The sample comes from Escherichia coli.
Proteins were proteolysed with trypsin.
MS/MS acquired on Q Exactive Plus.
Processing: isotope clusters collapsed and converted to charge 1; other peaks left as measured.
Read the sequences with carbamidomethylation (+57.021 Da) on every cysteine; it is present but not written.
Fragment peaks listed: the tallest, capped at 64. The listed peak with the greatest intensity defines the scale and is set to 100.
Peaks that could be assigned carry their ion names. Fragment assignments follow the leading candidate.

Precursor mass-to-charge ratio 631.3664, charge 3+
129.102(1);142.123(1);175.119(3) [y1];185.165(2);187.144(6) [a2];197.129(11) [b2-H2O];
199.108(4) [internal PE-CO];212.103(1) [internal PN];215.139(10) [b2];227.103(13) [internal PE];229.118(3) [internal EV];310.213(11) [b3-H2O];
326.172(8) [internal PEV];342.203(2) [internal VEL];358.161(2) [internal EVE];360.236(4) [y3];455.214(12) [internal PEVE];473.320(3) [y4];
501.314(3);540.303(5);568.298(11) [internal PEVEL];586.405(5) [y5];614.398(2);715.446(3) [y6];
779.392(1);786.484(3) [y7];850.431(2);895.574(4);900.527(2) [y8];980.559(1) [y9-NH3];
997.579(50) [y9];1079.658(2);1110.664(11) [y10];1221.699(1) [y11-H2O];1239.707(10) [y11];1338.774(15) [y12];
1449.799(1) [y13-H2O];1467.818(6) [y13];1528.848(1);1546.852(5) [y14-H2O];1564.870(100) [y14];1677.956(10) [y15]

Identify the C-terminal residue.
Arginine, written R.

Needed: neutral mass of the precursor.
From (m/z − 1.00728) × 3 we get 1891.077 Da.

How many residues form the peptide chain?
Length: 17 residues.

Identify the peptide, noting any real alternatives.
LTIPEVELPNAELLGKR, 0.99

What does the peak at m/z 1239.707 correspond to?
What appears at m/z 1239.707 is y11, namely the last 11 residues (ELPNAELLGKR), charge 1+.

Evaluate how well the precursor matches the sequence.
A theoretical m/z of 631.3666 puts the error at -0.3 ppm.